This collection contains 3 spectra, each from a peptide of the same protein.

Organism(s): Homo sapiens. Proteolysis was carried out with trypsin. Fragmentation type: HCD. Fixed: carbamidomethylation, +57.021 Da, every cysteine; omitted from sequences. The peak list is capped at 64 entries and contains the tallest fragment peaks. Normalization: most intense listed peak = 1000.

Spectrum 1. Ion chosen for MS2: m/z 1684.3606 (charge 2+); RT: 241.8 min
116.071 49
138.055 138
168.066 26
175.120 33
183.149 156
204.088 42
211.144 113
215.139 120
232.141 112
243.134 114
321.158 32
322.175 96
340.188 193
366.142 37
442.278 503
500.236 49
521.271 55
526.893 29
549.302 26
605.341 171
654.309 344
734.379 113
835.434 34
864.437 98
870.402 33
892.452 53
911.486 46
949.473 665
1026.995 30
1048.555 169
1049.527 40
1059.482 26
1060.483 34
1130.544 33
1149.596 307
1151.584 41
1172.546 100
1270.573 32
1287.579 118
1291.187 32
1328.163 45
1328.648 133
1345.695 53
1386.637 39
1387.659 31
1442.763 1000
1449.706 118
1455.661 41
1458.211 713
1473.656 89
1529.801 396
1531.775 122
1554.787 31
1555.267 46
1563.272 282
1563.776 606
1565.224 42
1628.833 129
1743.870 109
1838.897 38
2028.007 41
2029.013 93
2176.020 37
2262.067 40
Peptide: EIPLPGPSSLDSFGNLDVSPPVTVGGTEYPLGR
Estimated confidence: high, 99%
Ion assignments: 175.120 [y1] | 183.149 [int IP-CO] | 211.144 [int IP] | 215.139 [a2] | 232.141 [y2] | 243.134 [b2] | 322.175 [b3-H2O] | 340.188 [b3] | 442.278 [y4] | 500.236 [int PSSLD] | 549.302 [int PLPGPS] | 605.341 [y5] | 734.379 [y6] | 835.434 [y7] | 892.452 [y8] | 949.473 [y9] | 1048.555 [y10] | 1149.596 [y11] | 1345.695 [y13] | 1442.763 [y14] | 1449.706 [y29-NH3^2] | 1458.211 [y29^2] | 1529.801 [y15] | 1554.787 [y31-NH3^2] | 1563.272 [y31^2] | 1563.776 [y31^2 13C] | 1628.833 [y16] | 1743.870 [y17] | 1838.897 [b18] | 2028.007 [y20] | 2029.013 [y20 13C]

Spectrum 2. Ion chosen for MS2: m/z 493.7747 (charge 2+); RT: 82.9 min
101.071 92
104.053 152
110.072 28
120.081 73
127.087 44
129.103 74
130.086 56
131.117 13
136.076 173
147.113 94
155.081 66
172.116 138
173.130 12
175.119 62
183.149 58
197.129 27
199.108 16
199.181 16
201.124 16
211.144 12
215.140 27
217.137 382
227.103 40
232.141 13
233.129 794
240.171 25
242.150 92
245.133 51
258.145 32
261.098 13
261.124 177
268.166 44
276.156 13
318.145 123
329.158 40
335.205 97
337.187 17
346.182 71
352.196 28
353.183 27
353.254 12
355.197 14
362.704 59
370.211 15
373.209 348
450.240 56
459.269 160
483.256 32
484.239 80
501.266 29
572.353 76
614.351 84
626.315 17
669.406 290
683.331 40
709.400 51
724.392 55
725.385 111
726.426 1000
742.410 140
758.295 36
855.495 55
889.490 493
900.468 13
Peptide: PYGPIINGR
Estimated confidence: high, 99%
Ion assignments: 127.087 [int GP-CO] | 136.076 [Y immonium] | 155.081 [int GP] | 175.119 [y1] | 183.149 [int PI-CO] | 211.144 [int PI] | 232.141 [y2] | 233.129 [a2] | 261.124 [b2] | 268.166 [int GPI] | 318.145 [b3] | 329.158 [y3-NH3] | 335.205 [y6^2] | 346.182 [y3] | 459.269 [y4] | 572.353 [y5] | 669.406 [y6] | 709.400 [y7-NH3] | 726.426 [y7] | 889.490 [y8]

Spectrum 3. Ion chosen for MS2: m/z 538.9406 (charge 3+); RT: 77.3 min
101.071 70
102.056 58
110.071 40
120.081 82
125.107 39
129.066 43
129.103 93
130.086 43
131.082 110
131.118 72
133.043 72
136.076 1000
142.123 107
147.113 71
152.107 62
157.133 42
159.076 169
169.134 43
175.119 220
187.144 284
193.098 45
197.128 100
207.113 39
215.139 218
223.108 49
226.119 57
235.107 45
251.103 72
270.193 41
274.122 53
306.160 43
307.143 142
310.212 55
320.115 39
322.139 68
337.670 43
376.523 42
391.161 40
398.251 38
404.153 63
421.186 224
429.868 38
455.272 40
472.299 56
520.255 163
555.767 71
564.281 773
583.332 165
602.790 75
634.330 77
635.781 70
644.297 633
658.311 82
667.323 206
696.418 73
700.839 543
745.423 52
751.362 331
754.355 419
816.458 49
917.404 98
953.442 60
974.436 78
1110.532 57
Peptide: LTICPQVENRNDR
Estimated confidence: high, 99%
Ion assignments: 101.071 [Q immonium] | 102.056 [E immonium] | 133.043 [C(cam) immonium] | 175.119 [y1] | 187.144 [a2] | 197.128 [b2-H2O] | 215.139 [b2] | 226.119 [int PQ] | 274.122 [int IC] | 310.212 [b3-H2O] | 337.670 [y5^2] | 429.868 [y10^3] | 555.767 [y9-NH3^2] | 564.281 [y9^2] | 635.781 [y10-NH3^2] | 644.297 [y10^2] | 700.839 [y11^2] | 751.362 [y12^2] | 1110.532 [y9-NH3]

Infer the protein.
Protein-arginine deiminase type-1 (PADI1, Q9ULC6).

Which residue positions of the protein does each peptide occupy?
LTICPQVENRNDR (336-348), EIPLPGPSSLDSFGNLDVSPPVTVGGTEYPLGR (397-429), PYGPIINGR (601-609).

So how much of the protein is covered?
covered=55; length=663 residues; coverage=8%